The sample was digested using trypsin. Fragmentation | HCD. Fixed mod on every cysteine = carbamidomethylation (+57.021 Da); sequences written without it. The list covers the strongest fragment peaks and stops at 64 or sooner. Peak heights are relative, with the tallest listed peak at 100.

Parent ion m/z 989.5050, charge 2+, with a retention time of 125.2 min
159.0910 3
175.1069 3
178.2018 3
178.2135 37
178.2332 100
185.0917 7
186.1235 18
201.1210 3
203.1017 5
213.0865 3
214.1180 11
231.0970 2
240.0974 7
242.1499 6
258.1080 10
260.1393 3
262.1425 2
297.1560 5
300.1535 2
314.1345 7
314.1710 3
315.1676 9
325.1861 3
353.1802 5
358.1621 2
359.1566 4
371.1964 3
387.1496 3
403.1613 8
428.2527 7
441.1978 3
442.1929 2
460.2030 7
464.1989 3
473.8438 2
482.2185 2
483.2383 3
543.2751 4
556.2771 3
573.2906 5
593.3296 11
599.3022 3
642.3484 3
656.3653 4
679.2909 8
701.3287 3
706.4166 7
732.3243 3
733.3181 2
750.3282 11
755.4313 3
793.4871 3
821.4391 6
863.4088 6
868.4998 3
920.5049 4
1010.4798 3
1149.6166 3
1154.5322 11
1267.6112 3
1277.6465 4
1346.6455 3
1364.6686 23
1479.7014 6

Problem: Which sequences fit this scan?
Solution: TTEQLQEEVVDLKGELF (0.99)

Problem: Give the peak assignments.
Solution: y5 = 593.3296, y6 = 706.4166, y7 = 821.4391, y8 = 920.5049, y11 = 1277.6465, b2 = 203.1017, b4 = 460.2030, b5 = 573.2906, b2-H2O = 185.0917, b3-H2O = 314.1345, b4-H2O = 442.1929, a2 = 175.1069